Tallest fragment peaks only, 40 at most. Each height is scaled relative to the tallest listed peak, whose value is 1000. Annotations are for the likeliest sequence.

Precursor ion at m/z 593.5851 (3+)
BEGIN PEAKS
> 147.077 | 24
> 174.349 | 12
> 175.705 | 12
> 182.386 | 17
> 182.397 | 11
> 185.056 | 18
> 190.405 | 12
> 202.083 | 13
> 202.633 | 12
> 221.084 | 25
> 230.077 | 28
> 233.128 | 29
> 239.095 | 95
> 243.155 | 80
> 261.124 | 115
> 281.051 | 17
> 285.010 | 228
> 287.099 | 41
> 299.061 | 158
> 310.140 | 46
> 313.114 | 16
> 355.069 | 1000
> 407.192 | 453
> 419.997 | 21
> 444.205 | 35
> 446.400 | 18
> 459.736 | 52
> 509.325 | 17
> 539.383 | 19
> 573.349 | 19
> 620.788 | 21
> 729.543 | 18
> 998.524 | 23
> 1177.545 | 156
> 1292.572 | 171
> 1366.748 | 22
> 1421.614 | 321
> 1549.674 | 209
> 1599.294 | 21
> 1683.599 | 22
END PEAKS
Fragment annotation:
ion	m/z
y4	573.349
y7++	459.736
y10	1177.545
y11	1292.572
y12	1421.614
y14	1549.674
b2	230.077
b3	287.099
a2	202.083
Peptide matches:
#1 DNGAEDSGDTEDELRR 0.90
PTMs: none
Chemical formula: C67H107N23O34
Share of listed intensity explained: 28%
Bond coverage: 7 of 15
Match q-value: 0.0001
Source protein: DNA repair protein XRCC1 (Xrcc1, Q60596)
Organism: Mus musculus
Observed mass: 1777.733 Da
Order not fixed by the main ion series: D1-N2, S7-D9, T10-D12, E13-R16

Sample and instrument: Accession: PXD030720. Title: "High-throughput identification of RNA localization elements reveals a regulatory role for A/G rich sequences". The sample originates from Mus musculus. Recorded for this sample: material: RNA pull-down eluate from differentiated neuronal cell lysate; extract: desthiobiotinylated RNA affinity purification. Peptides were generated by digestion with trypsin. Acquisition instrument: Q Exactive HF. Charge deconvolution was applied to those fragments whose charge was readable.